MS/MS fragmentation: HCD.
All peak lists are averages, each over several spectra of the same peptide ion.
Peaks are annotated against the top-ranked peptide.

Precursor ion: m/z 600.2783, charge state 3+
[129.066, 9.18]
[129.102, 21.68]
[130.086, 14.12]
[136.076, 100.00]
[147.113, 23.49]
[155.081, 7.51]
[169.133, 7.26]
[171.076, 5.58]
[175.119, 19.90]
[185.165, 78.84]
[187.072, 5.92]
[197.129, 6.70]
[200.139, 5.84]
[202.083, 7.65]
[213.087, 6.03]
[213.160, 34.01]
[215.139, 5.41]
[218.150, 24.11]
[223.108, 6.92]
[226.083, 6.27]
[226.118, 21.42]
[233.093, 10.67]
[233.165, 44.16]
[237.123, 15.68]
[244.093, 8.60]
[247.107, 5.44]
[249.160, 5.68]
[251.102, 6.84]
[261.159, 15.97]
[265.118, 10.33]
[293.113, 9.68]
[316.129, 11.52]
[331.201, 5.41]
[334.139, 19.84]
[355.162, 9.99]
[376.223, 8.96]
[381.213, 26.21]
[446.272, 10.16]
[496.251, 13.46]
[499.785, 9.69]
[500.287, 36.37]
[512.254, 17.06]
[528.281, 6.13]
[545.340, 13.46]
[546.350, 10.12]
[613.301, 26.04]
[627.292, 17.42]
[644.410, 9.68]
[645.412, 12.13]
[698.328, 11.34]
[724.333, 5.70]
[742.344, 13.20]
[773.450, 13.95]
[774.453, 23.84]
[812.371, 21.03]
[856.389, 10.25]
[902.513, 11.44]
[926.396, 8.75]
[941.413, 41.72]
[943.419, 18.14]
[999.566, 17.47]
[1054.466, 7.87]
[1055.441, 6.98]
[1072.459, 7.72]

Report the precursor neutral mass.
Result 1797.813 Da; calc: (m/z − 1.00728) × 3.

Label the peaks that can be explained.
mz,ion
147.113,y1 +K
218.150,y2 +A
381.213,y3 +Y
512.254,y4 +M
613.301,y5 +T
742.344,y6 +E
1072.459,y9 +ESN
213.160,b2 +VI
376.223,b3 +Y
129.102,y1-H2O
130.086,y1-NH3
200.139,y2-H2O
724.333,y6-H2O
926.396,y8-NH3
1055.441,y9-NH3
185.165,a2
202.083,SN internal
223.108,YS-CO internal
226.083,NE-H2O internal
233.093,TM internal
237.123,TY-CO internal
244.093,NE internal
247.107,TY-H2O internal
251.102,YS internal
265.118,TY internal
293.113,YE internal
136.076,Y immonium

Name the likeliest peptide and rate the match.
VIYSTYESNETMYAK [99%]